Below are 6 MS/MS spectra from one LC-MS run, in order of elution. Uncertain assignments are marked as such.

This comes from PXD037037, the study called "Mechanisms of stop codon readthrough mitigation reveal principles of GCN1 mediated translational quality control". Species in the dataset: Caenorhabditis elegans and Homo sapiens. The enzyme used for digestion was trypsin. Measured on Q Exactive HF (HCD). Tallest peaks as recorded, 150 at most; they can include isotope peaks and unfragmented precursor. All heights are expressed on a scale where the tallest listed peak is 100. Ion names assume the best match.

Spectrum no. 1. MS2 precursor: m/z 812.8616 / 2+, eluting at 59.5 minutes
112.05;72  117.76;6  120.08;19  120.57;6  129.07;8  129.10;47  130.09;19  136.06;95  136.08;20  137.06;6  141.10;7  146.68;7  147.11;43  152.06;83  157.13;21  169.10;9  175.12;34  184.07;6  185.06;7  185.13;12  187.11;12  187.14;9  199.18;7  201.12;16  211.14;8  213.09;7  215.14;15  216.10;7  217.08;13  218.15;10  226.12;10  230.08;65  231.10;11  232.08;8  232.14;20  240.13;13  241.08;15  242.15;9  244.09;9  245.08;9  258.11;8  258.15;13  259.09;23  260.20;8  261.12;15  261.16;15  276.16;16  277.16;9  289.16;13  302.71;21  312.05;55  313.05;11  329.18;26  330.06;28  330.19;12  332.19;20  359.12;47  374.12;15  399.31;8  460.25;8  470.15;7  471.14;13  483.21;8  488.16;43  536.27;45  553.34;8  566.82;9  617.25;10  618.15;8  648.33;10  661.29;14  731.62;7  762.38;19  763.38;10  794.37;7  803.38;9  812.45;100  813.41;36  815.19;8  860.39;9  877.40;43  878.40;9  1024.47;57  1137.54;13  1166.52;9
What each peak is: 230.08 = b(2) | 1024.47 = y(9) | 359.12 = b(3) | 129.10 = y(1)-H2O | 877.40 = y(8) | 147.11 = y(1) | 488.16 = b(4) | 332.19 = y(3) | 130.09 = y(1)-NH3 | 762.38 = y(7) | 120.08 = immonium F | 374.12 = int(DEE) | 261.16 = y(2) | 471.14 = b(4)-NH3 | 1137.54 = y(10) | 648.33 = y(6) | 763.38 = y(7) iso1 | 878.40 = y(8) iso1 | 460.25 = y(4) | 470.15 = b(4)-H2O
Hits:
- NDEELFN[Deamidated]NTSQANK (prob. 90%)
- NDEELFNN[Deamidated]TSQANK (prob. 5%)
These differ only in where the modification sits.
Formula: C66H101N19O29 | Calculated monoisotopic mass: 1623.7013 Da | Backbone bonds with an ion: 11 of 13 | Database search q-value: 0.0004

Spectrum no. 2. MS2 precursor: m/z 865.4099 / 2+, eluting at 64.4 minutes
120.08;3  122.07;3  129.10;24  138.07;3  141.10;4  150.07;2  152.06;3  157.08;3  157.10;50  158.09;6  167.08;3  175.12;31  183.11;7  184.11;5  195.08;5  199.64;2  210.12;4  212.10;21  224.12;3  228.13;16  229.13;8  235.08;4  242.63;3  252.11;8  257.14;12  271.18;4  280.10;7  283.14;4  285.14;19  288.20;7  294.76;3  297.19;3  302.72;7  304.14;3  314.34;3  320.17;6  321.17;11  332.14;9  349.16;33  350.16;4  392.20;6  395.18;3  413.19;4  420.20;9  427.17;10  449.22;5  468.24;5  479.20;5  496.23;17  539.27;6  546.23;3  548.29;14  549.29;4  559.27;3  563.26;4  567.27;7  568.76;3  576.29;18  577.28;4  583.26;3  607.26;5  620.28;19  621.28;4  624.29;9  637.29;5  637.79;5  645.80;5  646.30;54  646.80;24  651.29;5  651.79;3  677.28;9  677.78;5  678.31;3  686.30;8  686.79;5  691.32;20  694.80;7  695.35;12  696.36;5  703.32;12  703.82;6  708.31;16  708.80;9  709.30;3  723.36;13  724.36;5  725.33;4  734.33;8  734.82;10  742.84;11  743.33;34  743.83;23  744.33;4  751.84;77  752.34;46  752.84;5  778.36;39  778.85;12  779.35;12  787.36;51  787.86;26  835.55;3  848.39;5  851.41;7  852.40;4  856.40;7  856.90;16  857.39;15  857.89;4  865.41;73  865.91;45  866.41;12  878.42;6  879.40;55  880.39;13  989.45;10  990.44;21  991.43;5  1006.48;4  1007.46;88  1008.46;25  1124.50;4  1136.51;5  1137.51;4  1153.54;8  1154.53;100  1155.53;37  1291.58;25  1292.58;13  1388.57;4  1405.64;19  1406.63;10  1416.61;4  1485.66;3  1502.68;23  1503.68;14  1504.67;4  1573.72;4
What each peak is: 1154.53 = y(10) | 1007.46 = y(9) | 751.84 = y(13) 2+ | 865.41 = parent 2+ | 879.40 = y(8) | 646.30 = y(11) 2+ | 787.36 = y(14) 2+ | 157.10 = b(2) | 752.34 = y(13) 2+ iso1 | 865.91 = parent 2+ iso1 | 778.36 = y(7) | 1155.53 = y(10) iso1 | 743.33 = y(13)-NH3 2+ | 349.16 = int(PNH) | 175.12 = y(1) | 787.86 = y(14) 2+ iso1 | 1008.46 = y(9) iso1 | 1291.58 = y(11) | 129.10 = a(2) | 646.80 = y(11) 2+ iso1 | 1502.68 = y(13) | 743.83 = y(13)-NH3 2+ iso1 | 212.10 = int(PN) | 990.44 = y(9)-NH3 | 691.32 = y(6) | 1405.64 = y(12) | 285.14 = int(HF) | 620.28 = y(5) | 576.29 = b(6) | 496.23 = int(PNHF) | 228.13 = b(3) | 856.90 = parent-NH3 2+ | 548.29 = a(6) | 1503.68 = y(13) iso1 | 723.36 = b(7) | 1292.58 = y(11) iso1 | 880.39 = y(8) iso1 | 866.41 = parent 2+ iso2 | 703.32 = y(12) 2+ | 779.35 = y(7) iso1 | 257.14 = int(HF-CO) | 742.84 = y(13)-H2O 2+ | 989.45 = y(9)-H2O | 420.20 = int(APNH) | 624.29 = int(PNHFQ) | 252.11 = int(NH) | 851.41 = b(8) | 856.40 = parent-H2O 2+ | 694.80 = y(12)-NH3 2+ | 288.20 = y(2) | 703.82 = y(12) 2+ iso1 | 158.09 = y(1)-NH3 | 724.36 = b(7) iso1 | 184.11 = int(PN-CO) | 637.79 = y(11)-NH3 2+ | 637.29 = y(11)-H2O 2+ | 752.84 = y(13) 2+ iso2 | 1136.51 = y(10)-H2O | 210.12 = b(3)-H2O | 413.19 = int(HFQ) | 1573.72 = y(14) | 283.14 = int(APN) | 1137.51 = y(10)-H2O iso1 | 621.28 = y(5) iso1 | 744.33 = y(13)-NH3 2+ iso2 | 271.18 = y(2)-NH3 | 1504.67 = y(13) iso2 | 563.26 = y(4) | 1485.66 = y(13)-NH3 | 559.27 = b(6)-NH3 | 546.23 = y(4)-NH3 | 120.08 = immonium F | 568.76 = y(10)-H2O 2+ | 224.12 = int(NH-CO)
Hits:
- GVAPNHFQTSAGN[Deamidated]C[Carbamidomethyl]LR (prob. 90%)
Formula: C72H112N24O24S | Calculated monoisotopic mass: 1728.8002 Da | Backbone bonds with an ion: 13 of 15 | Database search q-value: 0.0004

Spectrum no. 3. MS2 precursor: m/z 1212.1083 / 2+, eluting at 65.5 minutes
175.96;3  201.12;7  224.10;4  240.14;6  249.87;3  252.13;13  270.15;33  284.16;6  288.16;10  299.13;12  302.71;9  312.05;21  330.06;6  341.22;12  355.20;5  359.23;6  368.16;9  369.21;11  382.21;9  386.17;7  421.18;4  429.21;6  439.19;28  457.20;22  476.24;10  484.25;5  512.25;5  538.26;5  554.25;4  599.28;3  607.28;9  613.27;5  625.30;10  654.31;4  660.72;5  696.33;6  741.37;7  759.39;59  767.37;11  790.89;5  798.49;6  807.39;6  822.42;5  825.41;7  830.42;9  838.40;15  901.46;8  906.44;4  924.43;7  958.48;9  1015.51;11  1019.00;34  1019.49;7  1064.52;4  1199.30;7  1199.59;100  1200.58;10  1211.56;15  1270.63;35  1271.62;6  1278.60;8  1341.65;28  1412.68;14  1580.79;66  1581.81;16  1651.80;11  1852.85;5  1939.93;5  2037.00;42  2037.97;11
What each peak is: 1199.59 = y(12) | 1580.79 = y(17) | 759.39 = y(6) | 2037.00 = y(23) | 1270.63 = y(13) | 1019.00 = y(23) 2+ | 270.15 = b(3)-H2O | 1341.65 = y(14) | 457.20 = int(PSGGSA) | 1412.68 = y(15) | 299.13 = int(PSGG) | 369.21 = b(4)-H2O | 1651.80 = y(18) | 1015.51 = y(10) | 288.16 = b(3) | 476.24 = y(4) | 830.42 = y(7) | 958.48 = y(9) | 382.21 = int(PAAAA) | 901.46 = y(8) | 825.41 = b(10)-H2O | 741.37 = y(6)-H2O | 386.17 = int(PSGGS) | 201.12 = b(2) | 1271.62 = y(13) iso1 | 284.16 = int(PK[Carboxymethyl]) | 240.14 = int(APA) | 355.20 = int(APK[Carboxymethyl]) | 790.89 = y(17) 2+ | 1939.93 = y(22) | 1064.52 = b(13)-H2O
Hits:
- LSSVPSGGSAPAAAAPSGGAAPK[Carboxymethyl]AEEK (prob. 75%)

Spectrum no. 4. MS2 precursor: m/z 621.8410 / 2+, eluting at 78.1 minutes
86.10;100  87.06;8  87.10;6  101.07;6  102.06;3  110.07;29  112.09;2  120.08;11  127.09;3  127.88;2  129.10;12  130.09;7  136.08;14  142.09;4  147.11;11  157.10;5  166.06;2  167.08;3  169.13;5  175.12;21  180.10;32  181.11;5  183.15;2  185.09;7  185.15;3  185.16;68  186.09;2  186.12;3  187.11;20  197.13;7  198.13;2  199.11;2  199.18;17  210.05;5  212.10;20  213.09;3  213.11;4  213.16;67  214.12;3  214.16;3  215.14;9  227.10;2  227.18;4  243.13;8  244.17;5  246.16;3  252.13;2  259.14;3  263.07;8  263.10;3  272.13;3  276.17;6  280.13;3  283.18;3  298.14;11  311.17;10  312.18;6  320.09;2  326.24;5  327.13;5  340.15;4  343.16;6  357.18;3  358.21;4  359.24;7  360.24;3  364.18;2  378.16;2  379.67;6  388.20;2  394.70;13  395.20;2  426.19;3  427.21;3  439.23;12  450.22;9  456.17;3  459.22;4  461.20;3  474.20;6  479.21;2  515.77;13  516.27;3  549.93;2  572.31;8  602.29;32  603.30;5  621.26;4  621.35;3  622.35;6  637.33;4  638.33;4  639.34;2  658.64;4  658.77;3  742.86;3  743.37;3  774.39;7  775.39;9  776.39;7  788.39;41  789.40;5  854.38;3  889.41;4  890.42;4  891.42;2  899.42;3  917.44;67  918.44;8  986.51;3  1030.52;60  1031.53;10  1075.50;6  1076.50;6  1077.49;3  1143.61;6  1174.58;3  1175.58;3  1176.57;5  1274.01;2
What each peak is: 86.10 = immonium L/I | 185.16 = a(2) | 917.44 = y(6) | 213.16 = b(2) | 1030.52 = y(7) | 788.39 = y(5) | 602.29 = y(4) | 175.12 = y(1) | 199.18 = int(LI-CO) | 136.08 = immonium Y | 515.77 = y(7) 2+ | 394.70 = y(5) 2+ | 439.23 = y(3) | 1031.53 = y(7) iso1 | 215.14 = int(IE-CO) | 450.22 = y(6)-H2O 2+ | 243.13 = int(IE) | 572.31 = y(8) 2+ | 918.44 = y(6) iso1 | 276.17 = y(2) | 87.10 = immonium L/I iso1 | 1143.61 = y(8) | 326.24 = b(3) | 603.30 = y(4) iso1 | 789.40 = y(5) iso1 | 459.22 = y(6) 2+ | 227.18 = int(LI) | 214.16 = b(2) iso1 | 102.06 = immonium E | 259.14 = y(2)-NH3 | 516.27 = y(7) 2+ iso1 | 112.09 = immonium R-NH3 | 395.20 = y(5) 2+ iso1
Hits:
- VLIEK[Carboxymethyl]YYTR (prob. 55%)
- VIIEK[Carboxymethyl]YYTR (prob. 15%)
I/L variants: identical fragment masses.

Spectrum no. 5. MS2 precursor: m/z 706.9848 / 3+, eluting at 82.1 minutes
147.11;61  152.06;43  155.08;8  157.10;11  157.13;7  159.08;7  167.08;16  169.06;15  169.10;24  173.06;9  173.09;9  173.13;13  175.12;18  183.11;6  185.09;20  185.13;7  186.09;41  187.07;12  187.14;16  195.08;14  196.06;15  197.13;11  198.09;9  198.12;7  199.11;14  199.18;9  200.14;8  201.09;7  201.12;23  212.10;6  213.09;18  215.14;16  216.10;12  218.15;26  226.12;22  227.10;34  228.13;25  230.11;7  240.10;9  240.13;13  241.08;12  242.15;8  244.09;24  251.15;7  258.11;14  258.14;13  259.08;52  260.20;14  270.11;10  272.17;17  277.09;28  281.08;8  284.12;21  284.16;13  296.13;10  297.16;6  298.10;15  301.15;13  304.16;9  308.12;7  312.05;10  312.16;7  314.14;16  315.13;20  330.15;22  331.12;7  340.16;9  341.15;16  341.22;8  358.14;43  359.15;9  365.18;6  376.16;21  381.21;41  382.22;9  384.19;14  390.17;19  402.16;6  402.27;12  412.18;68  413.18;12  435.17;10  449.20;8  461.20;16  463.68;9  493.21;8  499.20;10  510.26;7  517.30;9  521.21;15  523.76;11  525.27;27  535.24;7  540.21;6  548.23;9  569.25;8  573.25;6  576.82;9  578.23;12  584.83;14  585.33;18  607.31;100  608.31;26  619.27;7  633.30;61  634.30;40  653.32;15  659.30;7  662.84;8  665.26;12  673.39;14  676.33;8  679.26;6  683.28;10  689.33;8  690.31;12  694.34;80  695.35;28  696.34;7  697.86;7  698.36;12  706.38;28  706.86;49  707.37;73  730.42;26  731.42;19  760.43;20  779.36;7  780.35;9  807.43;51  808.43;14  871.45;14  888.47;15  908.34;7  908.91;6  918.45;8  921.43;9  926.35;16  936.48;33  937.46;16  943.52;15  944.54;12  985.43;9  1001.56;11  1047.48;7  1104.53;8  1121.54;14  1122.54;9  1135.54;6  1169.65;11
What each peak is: 607.31 = y(5) | 694.34 = y(6) | 147.11 = y(1) | 259.08 = b(2)-H2O | 807.43 = y(7) | 358.14 = b(3)-H2O | 381.21 = y(3) | 186.09 = int(GAG) | 936.48 = y(8) | 277.09 = b(2) | 608.31 = y(5) iso1 | 218.15 = y(2) | 244.09 = int(ADG) | 201.12 = y(2)-NH3 | 376.16 = b(3) | 315.13 = int(GQE) | 390.17 = int(PEY) | 213.09 = b(2)-CH4SO | 314.14 = int(SPE) | 926.35 = b(9) | 461.20 = int(PEYA) | 521.21 = b(4)-H2O | 808.43 = y(7) iso1 | 1121.54 = y(10) | 665.26 = b(6)-H2O | 578.23 = b(5)-H2O | 690.31 = b(7)-CH4SO | 216.10 = int(GSA) | 523.76 = y(9)-H2O 2+ | 296.13 = int(SPE-H2O) | 683.28 = b(6) | 198.09 = int(GSA-H2O) | 382.22 = y(3) iso1 | 304.16 = y(5) 2+ | 921.43 = y(18) 2+ | 1122.54 = y(10) iso1 | 676.33 = y(6)-H2O | 918.45 = y(8)-H2O | 1104.53 = y(10)-NH3 | 200.14 = y(2)-H2O | 510.26 = y(4) | 312.16 = b(3)-CH4SO | 1047.48 = y(9)-NH3 | 308.12 = int(YGS) | 908.34 = b(9)-H2O | 331.12 = int(GSAD)
Hits:
- EM[Oxidation]VYGSADGAGQELSPEYAK selected as M+1 (prob. 99%)
Formula: C90H136N22O35S | Calculated monoisotopic mass: 2116.9259 Da | Backbone bonds with an ion: 13 of 19 | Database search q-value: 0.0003

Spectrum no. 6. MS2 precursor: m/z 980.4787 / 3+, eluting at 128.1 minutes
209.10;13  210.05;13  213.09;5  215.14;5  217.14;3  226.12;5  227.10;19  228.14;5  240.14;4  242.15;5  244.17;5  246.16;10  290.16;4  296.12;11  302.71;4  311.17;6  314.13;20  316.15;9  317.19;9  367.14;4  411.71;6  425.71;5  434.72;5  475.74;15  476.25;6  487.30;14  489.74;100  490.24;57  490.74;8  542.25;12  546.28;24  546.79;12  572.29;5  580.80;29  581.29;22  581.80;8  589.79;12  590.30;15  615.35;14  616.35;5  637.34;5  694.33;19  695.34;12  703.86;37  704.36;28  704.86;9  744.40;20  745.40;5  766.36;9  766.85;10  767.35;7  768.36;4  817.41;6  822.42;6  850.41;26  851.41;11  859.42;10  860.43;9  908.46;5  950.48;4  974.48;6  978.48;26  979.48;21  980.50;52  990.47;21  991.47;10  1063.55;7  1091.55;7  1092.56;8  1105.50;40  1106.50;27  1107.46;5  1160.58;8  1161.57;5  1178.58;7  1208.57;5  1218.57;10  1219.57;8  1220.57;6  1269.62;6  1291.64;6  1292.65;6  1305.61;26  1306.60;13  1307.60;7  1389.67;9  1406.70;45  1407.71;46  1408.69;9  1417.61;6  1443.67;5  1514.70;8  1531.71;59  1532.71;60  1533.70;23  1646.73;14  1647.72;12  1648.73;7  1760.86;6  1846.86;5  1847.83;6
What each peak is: 489.74 = b(9) 2+ | 1532.71 = y(14) iso1 | 1531.71 = y(14) | 490.24 = b(9) 2+ iso1 | 1407.71 = b(13) iso1 | 1406.70 = b(13) | 1105.50 = y(10) | 703.86 = b(13) 2+ | 580.80 = b(11)-H2O 2+ | 704.36 = b(13) 2+ iso1 | 1106.50 = y(10) iso1 | 850.41 = b(8) | 1305.61 = y(12) | 978.48 = b(9) | 546.28 = b(10) 2+ | 1533.70 = y(14) iso2 | 581.29 = b(11)-H2O 2+ iso1 | 979.48 = b(9) iso1 | 990.47 = y(9) | 314.13 = int(PES) | 744.40 = y(7) | 694.33 = b(6) | 227.10 = int(PE) | 590.30 = b(11) 2+ iso1 | 615.35 = y(6) | 487.30 = y(5) | 1646.73 = y(15) | 209.10 = b(2) | 542.25 = int(PESID) | 589.79 = b(11) 2+ | 1647.72 = y(15) iso1 | 695.34 = b(6) iso1 | 546.79 = b(10) 2+ iso1 | 851.41 = b(8) iso1 | 296.12 = int(PES-H2O) | 991.47 = y(9) iso1 | 1218.57 = y(11) | 859.42 = y(8) | 246.16 = y(2) | 766.36 = y(14) 2+ | 317.19 = y(3) | 860.43 = y(8) iso1 | 1389.67 = b(13)-NH3 | 316.15 = int(SLD) | 490.74 = b(9) 2+ iso2 | 1160.58 = b(11)-H2O | 581.80 = b(11)-H2O 2+ iso2 | 1092.56 = b(10) iso1 | 1219.57 = y(11) iso1 | 1514.70 = y(14)-NH3 | 1091.55 = b(10) | 1648.73 = y(15) iso2 | 1178.58 = b(11) | 974.48 = b(18) 2+ | 1220.57 = y(11) iso2 | 1417.61 = y(13)-NH3 | 822.42 = a(8) | 908.46 = b(17)-NH3 2+ | 1161.57 = b(11)-NH3 | 242.15 = int(QI) | 1846.86 = y(17) | 745.40 = y(7) iso1 | 637.34 = b(12)-H2O 2+ | 213.09 = int(DP) | 228.14 = int(VQ) | 425.71 = b(8) 2+ | 950.48 = a(9) | 290.16 = b(5) 2+
Hits:
- HAVRDDGVQISLDPESIDMDEQGLAAR selected as M+2 (prob. 99%)
Formula: C121H197N37O46S | Calculated monoisotopic mass: 2936.3934 Da | Backbone bonds with an ion: 19 of 26 | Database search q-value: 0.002